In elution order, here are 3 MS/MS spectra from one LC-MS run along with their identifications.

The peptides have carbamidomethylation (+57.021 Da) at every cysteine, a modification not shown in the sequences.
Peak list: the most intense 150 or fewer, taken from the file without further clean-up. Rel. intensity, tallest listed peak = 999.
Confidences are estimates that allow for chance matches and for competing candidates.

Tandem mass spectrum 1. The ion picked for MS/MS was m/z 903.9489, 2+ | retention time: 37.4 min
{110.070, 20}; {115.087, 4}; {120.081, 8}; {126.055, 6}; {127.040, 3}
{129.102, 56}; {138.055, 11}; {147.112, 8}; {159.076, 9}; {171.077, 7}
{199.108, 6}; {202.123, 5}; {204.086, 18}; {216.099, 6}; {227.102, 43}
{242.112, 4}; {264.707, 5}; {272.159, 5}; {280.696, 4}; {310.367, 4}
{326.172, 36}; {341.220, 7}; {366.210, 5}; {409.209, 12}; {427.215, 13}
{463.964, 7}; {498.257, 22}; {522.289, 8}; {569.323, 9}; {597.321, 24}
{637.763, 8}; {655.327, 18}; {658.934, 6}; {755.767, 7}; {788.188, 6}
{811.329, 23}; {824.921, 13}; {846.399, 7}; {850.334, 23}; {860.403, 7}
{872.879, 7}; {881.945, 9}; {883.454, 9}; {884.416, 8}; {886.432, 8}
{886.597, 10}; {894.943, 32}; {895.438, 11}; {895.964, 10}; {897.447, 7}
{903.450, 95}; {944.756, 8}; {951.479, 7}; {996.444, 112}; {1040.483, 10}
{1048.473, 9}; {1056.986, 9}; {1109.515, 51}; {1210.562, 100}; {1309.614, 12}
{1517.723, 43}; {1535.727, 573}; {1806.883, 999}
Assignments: 147.11 -> y1, 811.33 -> y7, 996.44 -> y9, 1109.52 -> y10, 1210.56 -> y11, 655.33 -> y12^2+, 1535.73 -> y14, 824.92 -> y15^2+, 159.08 -> b2, 272.16 -> b3, 498.26 -> b5, 597.32 -> b6, 129.10 -> y1-18, 1517.72 -> y14-18, 894.94 -> precursor-18^2+, 199.11 -> internal PE-28, 216.10 -> internal NT, 227.10 -> internal PE, 326.17 -> internal PEV, 895.44 -> precursor-18^2+ 13C
Rank 1: TGLPEVTIGKCSSNTDK
Est. probability: 90%
Intensity explained: 45%; Bonds covered: 8 of 16; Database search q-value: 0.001

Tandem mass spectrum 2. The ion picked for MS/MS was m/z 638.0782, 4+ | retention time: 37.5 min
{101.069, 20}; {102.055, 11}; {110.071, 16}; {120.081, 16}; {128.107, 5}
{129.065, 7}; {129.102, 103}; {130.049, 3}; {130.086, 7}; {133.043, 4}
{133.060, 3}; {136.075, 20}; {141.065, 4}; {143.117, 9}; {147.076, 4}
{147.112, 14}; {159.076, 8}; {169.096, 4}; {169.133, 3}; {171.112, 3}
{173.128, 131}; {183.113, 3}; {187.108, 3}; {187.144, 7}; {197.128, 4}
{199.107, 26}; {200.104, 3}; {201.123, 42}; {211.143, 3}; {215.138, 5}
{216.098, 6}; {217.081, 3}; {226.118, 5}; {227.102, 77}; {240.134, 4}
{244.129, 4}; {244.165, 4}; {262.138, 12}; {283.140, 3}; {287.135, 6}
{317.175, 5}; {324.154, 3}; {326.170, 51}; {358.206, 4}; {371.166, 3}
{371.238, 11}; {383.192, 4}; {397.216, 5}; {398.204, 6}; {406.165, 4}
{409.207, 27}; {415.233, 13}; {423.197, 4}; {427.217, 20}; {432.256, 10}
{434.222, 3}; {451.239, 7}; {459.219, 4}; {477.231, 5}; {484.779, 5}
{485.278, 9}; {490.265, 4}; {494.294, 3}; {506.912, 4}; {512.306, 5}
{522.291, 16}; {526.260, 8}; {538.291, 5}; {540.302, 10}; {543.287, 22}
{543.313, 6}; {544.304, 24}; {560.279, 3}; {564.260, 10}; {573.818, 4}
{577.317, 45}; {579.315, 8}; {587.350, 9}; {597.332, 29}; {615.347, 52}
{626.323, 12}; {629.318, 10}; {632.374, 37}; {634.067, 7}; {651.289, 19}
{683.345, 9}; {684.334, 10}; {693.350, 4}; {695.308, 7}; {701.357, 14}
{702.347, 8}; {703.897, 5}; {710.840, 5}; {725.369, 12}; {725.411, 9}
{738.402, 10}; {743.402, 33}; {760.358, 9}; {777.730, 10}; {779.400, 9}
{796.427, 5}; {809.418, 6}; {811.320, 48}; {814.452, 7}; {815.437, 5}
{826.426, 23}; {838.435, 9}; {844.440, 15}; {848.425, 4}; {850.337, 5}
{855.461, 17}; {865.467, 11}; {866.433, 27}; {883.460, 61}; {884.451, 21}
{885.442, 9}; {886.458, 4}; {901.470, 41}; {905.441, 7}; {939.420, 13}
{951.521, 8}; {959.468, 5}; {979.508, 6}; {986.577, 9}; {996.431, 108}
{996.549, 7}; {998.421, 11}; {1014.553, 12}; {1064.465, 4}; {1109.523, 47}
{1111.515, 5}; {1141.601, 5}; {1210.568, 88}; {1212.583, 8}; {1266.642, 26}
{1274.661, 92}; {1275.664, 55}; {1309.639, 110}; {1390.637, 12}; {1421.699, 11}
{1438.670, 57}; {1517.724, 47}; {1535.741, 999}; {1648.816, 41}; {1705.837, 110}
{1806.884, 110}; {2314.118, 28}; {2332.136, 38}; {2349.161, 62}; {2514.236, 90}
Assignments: 147.11 -> y1, 262.14 -> y2, 477.23 -> y4, 564.26 -> y5, 651.29 -> y6, 811.32 -> y7, 406.17 -> y7^2+, 939.42 -> y8, 996.43 -> y9, 1109.52 -> y10, 1210.57 -> y11, 1309.64 -> y12, 1438.67 -> y13, 1535.74 -> y14, 1648.82 -> y15, 1705.84 -> y16, 1806.88 -> y17, 2349.16 -> y22, 201.12 -> b2, 544.30 -> b5, 615.35 -> b6, 743.40 -> b7, 844.44 -> b8, 901.47 -> b9, 451.24 -> b9^2+, 1014.55 -> b10, 129.10 -> y1-18, 130.09 -> y1-17, 244.13 -> y2-18, 459.22 -> y4-18, 710.84 -> y13-18^2+, 1517.72 -> y14-18, 959.47 -> y18-17^2+, 2332.14 -> y22-17, 183.11 -> b2-18, 597.33 -> b6-18, 883.46 -> b9-18, 884.45 -> b9-17, 996.55 -> b10-18, 173.13 -> a2, 587.35 -> a6, 141.07 -> internal TG-18, 143.12 -> internal GL-28, 159.08 -> internal TG, 171.11 -> internal GL, 187.14 -> internal TI-28, 197.13 -> internal TI-18, 199.11 -> internal PE-28, 200.10 -> internal AQ, 211.14 -> internal LP, 215.14 -> internal TI, 216.10 -> internal TN, 217.08 -> internal TD, 227.10 -> internal PE, 287.14 -> internal TNA, 326.17 -> internal PEV, 427.22 -> internal PEVT, 540.30 -> internal PEVTI, 101.07 -> imm. Q, 102.06 -> imm. E, 133.04 -> imm. C(cam)
Rank 1: SIKTNAQTGLPEVTIGKCSSNTDK
Est. probability: 99%
Intensity explained: 73%; Bonds covered: 19 of 23; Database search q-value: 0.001

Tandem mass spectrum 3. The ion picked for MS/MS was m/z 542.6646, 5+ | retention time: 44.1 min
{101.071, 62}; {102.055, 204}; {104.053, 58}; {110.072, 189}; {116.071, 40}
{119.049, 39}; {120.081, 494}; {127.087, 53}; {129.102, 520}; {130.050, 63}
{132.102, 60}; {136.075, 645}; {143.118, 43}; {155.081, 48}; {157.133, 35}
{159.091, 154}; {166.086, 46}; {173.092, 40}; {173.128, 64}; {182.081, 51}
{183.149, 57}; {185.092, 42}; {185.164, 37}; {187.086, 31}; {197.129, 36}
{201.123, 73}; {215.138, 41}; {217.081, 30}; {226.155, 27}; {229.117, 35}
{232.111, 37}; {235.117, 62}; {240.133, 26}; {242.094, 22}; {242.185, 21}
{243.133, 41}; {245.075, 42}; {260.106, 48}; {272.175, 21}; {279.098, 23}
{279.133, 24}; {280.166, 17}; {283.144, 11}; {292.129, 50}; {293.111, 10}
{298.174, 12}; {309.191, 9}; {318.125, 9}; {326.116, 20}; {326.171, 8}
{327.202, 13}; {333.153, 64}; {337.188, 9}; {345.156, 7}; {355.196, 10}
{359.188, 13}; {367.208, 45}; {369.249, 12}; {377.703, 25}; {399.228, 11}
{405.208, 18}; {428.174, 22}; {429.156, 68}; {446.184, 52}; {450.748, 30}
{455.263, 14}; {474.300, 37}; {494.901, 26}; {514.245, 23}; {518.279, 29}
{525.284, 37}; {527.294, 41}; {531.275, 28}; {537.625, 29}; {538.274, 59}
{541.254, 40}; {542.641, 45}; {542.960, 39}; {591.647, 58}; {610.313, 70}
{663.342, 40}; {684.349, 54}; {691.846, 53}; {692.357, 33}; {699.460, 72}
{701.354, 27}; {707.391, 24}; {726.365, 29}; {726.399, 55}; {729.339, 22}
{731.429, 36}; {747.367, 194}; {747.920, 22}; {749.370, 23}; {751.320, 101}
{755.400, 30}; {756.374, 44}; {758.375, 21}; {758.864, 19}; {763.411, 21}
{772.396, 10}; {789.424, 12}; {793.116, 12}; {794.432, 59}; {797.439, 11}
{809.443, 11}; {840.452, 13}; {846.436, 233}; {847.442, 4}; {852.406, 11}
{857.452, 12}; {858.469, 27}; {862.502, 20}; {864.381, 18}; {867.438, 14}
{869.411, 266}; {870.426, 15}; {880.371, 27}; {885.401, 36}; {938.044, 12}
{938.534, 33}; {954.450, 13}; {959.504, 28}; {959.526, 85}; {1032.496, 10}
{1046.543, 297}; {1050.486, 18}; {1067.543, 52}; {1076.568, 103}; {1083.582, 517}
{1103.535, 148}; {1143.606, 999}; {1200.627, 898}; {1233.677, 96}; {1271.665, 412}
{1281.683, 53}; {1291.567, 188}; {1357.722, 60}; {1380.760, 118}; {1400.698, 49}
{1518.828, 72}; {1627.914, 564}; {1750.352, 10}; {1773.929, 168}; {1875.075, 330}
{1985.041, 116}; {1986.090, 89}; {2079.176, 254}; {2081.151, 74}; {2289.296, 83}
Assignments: 166.09 -> y1, 326.12 -> y2, 610.31 -> y4, 747.37 -> y5, 846.44 -> y6, 959.53 -> y7, 1046.54 -> y8, 1143.61 -> y9, 1200.63 -> y10, 1271.67 -> y11, 1400.70 -> y12, 758.38 -> y13^2+, 1032.50 -> y17^2+, 260.11 -> b2, 446.18 -> b3, 1050.49 -> b18^2+, 691.85 -> y12-18^2+, 749.37 -> y13-18^2+, 242.09 -> b2-18, 428.17 -> b3-18, 429.16 -> b3-17, 1291.57 -> b10-18, 101.07 -> a1, 232.11 -> a2, 127.09 -> internal GP-28, 155.08 -> internal GP, 173.13 -> internal IS-28, 185.09 -> internal PS, 201.12 -> internal IS, 217.08 -> internal DE-28, 245.08 -> internal DE, 279.10 -> internal YD, 280.17 -> internal PSI-18, 293.11 -> internal EY, 298.17 -> internal PSI, 318.13 -> internal MW, 355.20 -> internal GPSI, 102.06 -> imm. E, 104.05 -> imm. M, 110.07 -> imm. H, 120.08 -> imm. F, 136.08 -> imm. Y, 159.09 -> imm. W, 847.44 -> y6 13C
Rank 1: QMWISKQEYDEAGPSIVHRKCF
Est. probability: 99%
Intensity explained: 49%; Bonds covered: 15 of 21; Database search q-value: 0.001

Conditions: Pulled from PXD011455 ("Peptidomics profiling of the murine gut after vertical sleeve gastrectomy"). Derived from Mus musculus. The study asks whether raised plasma GLP-1 and PYY after bariatric surgery come from changes in gut hormone production. Peptides were profiled in stomach, intestinal regions and pancreas of mice after vertical sleeve gastrectomy or sham surgery. Recorded for this sample: extract: 80% acetonitrile supernatant, HLB solid phase extraction, reduced and alkylated peptides. No protease step here; the peptides were measured undigested. Instrument used: Q Exactive.